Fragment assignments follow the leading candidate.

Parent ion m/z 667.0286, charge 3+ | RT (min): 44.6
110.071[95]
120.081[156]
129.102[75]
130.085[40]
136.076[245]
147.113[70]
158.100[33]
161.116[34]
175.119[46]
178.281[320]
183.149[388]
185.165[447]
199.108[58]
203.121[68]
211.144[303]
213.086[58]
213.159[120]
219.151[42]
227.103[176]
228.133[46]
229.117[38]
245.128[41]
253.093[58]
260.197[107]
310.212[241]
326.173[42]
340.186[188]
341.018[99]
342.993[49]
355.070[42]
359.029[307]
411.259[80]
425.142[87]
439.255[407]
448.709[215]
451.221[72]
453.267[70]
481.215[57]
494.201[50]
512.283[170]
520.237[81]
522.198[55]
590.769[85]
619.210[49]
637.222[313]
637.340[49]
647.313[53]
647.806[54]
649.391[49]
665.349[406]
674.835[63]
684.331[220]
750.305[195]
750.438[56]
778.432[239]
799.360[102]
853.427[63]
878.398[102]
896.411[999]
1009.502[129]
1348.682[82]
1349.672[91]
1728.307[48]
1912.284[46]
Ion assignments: imm(H) 110.071, y1-H2O 129.102, y1-NH3 130.085, y1 147.113, a2 185.165, b2 213.159, y2 260.197, b3 310.212, internal-VEP 326.173, internal-PEI 340.186, internal-DGDH 425.142, internal-PIVE 439.255, y8++ 448.709, y4 512.283, internal-PDGDH 522.198, internal-PDGDHD 637.222, internal-PIVEPE 665.349, y12++ 674.835, y6 684.331, y7 799.360, y8-H2O 878.398, y8 896.411, y9 1009.502, y12 1348.682
Likeliest peptide: IVPIVEPEILPDGDHDLK 99%
Formula: C91H147N21O29 | Explained intensity: 54% | Backbone bonds with an ion: 10 of 17 | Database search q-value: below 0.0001 | Peptide ends: one end was not made by the enzyme

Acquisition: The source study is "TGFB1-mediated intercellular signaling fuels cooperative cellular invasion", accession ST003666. The origin of the sample is Homo sapiens. The sample: material: conditioned medium; strain: leader subpopulation. enzyme=trypsin. Tandem mass spectra were obtained on Thermo Orbitrap Fusion Lumos Tribrid by means of HCD fragmentation.